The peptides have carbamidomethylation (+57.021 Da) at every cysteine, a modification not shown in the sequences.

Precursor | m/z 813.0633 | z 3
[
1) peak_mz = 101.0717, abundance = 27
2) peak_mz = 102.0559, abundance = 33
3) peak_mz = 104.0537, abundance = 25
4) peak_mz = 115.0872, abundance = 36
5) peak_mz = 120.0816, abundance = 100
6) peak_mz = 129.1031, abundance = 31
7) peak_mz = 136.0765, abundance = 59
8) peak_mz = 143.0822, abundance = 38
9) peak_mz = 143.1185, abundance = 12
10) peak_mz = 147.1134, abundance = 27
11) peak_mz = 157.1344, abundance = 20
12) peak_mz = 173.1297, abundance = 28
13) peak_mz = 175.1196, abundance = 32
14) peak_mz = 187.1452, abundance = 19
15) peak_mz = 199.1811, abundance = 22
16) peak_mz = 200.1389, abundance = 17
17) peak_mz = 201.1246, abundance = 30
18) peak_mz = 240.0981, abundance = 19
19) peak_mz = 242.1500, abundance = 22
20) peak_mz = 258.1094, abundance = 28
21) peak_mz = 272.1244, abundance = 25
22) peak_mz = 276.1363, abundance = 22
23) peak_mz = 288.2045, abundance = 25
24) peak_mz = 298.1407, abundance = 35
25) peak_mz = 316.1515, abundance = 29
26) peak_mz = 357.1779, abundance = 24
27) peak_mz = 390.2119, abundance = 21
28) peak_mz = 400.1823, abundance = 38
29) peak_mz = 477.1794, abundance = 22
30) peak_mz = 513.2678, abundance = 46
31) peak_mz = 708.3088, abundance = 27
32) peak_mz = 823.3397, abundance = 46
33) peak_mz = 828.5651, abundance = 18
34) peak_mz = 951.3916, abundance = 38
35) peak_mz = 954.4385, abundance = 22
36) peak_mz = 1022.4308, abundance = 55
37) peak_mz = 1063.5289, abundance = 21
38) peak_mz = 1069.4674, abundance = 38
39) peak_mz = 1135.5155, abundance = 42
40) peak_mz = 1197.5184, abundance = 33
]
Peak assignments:
m/z 175.1196: y1
m/z 390.2119: y3
m/z 708.3088: y6
m/z 823.3397: y7
m/z 951.3916: y8
m/z 1022.4308: y9
m/z 1135.5155: y10
m/z 143.0822: b1
m/z 272.1244: b2
m/z 400.1823: b3
m/z 513.2678: b4
m/z 954.4385: y17-NH3++
m/z 115.0872: a1
m/z 240.0981: internal-EQ-H2O
m/z 242.1500: internal-QL
m/z 258.1094: internal-EQ
m/z 276.1363: internal-FQ
m/z 101.0717: immonium Q
m/z 102.0559: immonium E
m/z 104.0537: immonium M
m/z 120.0816: immonium F
Best match: [Carbamyl]-VEQLFQVMNGILAQDSACSQR (99%)
Molecular formula: C101H165N31O35S2 | Calculated monoisotopic mass: 2436.1526 Da | Protein's organism: Homo sapiens | Residues the ladder does not order: F5-I11, S16-C18, S19-Q20

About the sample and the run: Derived from Homo sapiens. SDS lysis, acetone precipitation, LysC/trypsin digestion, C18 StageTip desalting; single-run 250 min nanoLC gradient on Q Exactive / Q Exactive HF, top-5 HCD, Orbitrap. Experimental condition: material: cell line; strain: TYKNU. Proteolysis: trypsin. Peptide fragmentation: HCD.